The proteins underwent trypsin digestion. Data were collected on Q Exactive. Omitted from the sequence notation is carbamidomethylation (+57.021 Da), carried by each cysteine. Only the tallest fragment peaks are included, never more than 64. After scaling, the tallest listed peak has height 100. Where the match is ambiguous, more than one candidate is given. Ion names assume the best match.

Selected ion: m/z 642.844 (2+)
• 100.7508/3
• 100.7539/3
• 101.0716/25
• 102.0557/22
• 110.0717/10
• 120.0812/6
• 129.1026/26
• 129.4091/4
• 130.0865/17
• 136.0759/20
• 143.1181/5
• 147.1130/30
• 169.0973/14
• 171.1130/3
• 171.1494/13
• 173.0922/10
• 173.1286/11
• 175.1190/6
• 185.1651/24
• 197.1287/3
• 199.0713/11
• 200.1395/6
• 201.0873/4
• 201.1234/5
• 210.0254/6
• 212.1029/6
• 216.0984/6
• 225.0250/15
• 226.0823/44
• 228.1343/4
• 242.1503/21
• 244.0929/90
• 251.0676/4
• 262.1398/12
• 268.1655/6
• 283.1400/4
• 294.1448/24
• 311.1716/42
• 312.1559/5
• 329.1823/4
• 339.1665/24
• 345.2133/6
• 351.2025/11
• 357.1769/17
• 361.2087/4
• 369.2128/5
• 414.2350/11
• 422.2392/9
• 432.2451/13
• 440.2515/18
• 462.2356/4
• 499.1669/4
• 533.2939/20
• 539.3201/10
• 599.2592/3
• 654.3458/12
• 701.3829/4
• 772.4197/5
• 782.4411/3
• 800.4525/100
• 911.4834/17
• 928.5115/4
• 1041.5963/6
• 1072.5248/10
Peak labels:
| m/z | ion |
|---|---|
| 101.0716 | Q immonium |
| 102.0557 | a1 |
| 129.1026 | y1-H2O |
| 130.0865 | y1-NH3 |
| 143.1181 | internal AV-CO |
| 147.1130 | y1 |
| 169.0973 | internal PA |
| 171.1130 | internal AV |
| 173.0922 | internal TA |
| 173.1286 | internal VT-CO |
| 200.1395 | internal NI-CO |
| 201.1234 | internal VT |
| 216.0984 | a2 |
| 226.0823 | b2-H2O |
| 228.1343 | internal NI |
| 242.1503 | internal IQ |
| 244.0929 | b2 |
| 262.1398 | y2 |
| 268.1655 | internal PAV |
| 329.1823 | a3 |
| 339.1665 | b3-H2O |
| 357.1769 | b3 |
| 361.2087 | y3 |
| 369.2128 | internal PAVT |
| 414.2350 | y4-H2O |
| 432.2451 | y4 |
| 440.2515 | internal PAVTA |
| 533.2939 | y5 |
| 539.3201 | internal PAVTAV |
| 782.4411 | y8-H2O |
| 800.4525 | y8 |
| 911.4834 | y9-NH3 |
| 928.5115 | y9 |
| 1041.5963 | y10 |
Suggested sequence: ENIQPAVTAVDK, 99%
Modified residues: none; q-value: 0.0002; Order taken from the database: E1-N2, P5-V7